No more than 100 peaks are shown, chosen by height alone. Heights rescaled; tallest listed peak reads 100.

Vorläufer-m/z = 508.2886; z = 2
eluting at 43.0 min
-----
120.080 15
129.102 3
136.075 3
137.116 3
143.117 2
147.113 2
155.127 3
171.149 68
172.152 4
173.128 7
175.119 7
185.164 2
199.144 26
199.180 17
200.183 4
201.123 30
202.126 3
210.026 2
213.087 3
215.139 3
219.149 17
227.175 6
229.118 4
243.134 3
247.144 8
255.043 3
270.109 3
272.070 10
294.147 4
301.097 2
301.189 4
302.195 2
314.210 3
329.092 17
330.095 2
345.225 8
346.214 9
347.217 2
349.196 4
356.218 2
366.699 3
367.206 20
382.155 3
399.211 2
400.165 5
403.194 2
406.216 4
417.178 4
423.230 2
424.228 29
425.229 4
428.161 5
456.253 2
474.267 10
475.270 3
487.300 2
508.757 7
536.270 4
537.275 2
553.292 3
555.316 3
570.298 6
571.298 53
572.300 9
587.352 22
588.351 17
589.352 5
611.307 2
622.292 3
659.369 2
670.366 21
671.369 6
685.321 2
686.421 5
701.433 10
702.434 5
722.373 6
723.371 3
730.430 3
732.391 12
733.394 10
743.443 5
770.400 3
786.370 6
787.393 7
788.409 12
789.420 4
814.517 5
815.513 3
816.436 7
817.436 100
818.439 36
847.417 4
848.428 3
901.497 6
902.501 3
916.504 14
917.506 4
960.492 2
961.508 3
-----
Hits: {"VVFVFGPDK[+8.0142]": "99%"}
Modified residues: a heavy SILAC label on K9; Molecular formula: C44[13C]6H74N8[15N]2O12; Precursor mass error: -0.3 ppm; Matched intensity: 54%; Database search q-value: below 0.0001; Protein: Peroxiredoxin-6 (PRDX6, P30041); Position in protein: 133-141; Organism: Homo sapiens; Precursor neutral mass: 1014.563 Da; Stretches of unproven order: P7-D8
Marked peaks: 155.127: y1 | 367.206: y3 | 424.228: y4 | 571.298: y5 | 670.366: y6 | 817.436: y7 | 916.504: y8 | 199.144: b2 | 346.214: b3 | 137.116: y1-H2O | 349.196: y3-H2O | 406.216: y4-H2O | 553.292: y5-H2O | 171.149: a2 | 213.087: internal PD | 219.149: internal VF-CO | 247.144: internal VF | 270.109: internal GPD | 417.178: internal FGPD | 120.080: imm(F) | 172.152: a2 M+1 | 347.217: b3 M+1 | 425.229: y4 M+1 | 572.300: y5 M+1 | 671.369: y6 M+1 | 818.439: y7 M+1 | 917.506: y8 M+1

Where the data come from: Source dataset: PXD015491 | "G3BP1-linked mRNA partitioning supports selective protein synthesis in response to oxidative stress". The sample comes from Homo sapiens. Experimental condition: strain: PC-3; material: cells; extract: streptavidin pull-down of APEX-biotinylated proteins; silac mix: light empty-vector APEX control and heavy APEX-G3BP1. Enzyme: trypsin. Fragmentation: HCD; instrument: Orbitrap Fusion Lumos.